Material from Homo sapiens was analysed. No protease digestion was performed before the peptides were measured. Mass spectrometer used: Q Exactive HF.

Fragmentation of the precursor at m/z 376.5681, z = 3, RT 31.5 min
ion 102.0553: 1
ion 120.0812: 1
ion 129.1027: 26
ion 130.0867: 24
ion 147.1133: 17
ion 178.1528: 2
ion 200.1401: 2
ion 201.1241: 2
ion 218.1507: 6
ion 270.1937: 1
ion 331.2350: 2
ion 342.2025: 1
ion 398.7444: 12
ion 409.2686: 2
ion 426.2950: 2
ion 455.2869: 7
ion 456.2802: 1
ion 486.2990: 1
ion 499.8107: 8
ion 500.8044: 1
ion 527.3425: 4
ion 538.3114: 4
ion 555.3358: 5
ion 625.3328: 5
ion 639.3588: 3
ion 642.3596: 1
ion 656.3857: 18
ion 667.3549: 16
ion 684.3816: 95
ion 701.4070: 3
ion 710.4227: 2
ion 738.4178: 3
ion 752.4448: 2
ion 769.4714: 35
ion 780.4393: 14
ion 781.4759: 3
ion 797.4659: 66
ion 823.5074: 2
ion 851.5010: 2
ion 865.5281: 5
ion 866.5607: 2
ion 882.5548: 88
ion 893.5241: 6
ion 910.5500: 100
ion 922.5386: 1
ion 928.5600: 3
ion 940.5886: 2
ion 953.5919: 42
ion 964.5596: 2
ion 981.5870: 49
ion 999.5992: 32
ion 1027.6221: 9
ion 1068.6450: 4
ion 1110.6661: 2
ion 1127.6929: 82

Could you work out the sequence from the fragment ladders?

The neutral mass of the precursor (m/z 376.5681, 3+) is 1126.682 Da.

We read the y series from the C-terminus, starting from water plus a proton (19.018):
y1 147.1133: +128.0955 = K
y2 218.1507: +71.0374 = A
y3 331.2350: +113.0843 = L/I
The last y ion falls 796.45 short of MH+, which corresponds to a gap of unknown composition

b ladder (N-terminus first), start = proton (1.007):
b2 270.1937: +269.1864 = possibly L/I + R
b3 426.2950: +156.1013 = R
b4 555.3358: +129.0408 = E
b5 684.3816: +129.0458 = E
b6 797.4659: +113.0843 = L/I
b7 910.5500: +113.0841 = L/I
b8 981.5870: +71.0370 = A
How far from the last b ion to MH+ minus water? 128.09 = K

Partial sequence: {269.1864}REELLAK. L is written for L/I.

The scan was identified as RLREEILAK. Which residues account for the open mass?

269.1864 Da is RL, whose residues add up to 269.185.
Its calculated mass is 1126.682 Da, and the precursor gives 1126.682.

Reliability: 99%
Fragment ions: 147.11 (y1), 218.15 (y2), 331.24 (y3), 486.30 (y8++), 270.19 (b2), 426.30 (b3), 555.34 (b4), 684.38 (b5), 797.47 (b6), 910.55 (b7), 981.59 (b8), 129.10 (y1-H2O), 130.09 (y1-NH3), 200.14 (y2-H2O), 201.12 (y2-NH3), 409.27 (b3-NH3), 538.31 (b4-NH3), 667.35 (b5-NH3), 780.44 (b6-NH3), 893.52 (b7-NH3), 964.56 (b8-NH3), 527.34 (a4), 656.39 (a5), 769.47 (a6), 882.55 (a7), 953.59 (a8), 1127.69 (precursor), 102.06 (immonium E)